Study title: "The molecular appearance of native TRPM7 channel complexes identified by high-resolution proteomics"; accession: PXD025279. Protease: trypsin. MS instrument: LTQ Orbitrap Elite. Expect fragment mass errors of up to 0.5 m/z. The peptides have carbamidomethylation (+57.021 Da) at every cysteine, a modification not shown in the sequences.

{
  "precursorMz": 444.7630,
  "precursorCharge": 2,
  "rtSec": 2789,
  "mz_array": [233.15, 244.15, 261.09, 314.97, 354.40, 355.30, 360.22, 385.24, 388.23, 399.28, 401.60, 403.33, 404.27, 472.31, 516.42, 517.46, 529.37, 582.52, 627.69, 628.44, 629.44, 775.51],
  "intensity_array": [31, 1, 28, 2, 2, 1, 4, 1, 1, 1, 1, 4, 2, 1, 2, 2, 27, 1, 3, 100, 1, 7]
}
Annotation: 529.37 y5, 628.44 y6 +V, 775.51 y7 +F, 261.09 b2 +LF, 360.22 b3 +V, 399.28 b4-H2O, 233.15 a2, 629.44 y6 isotope
Best candidate: LFVGS(fo)IPK (70%)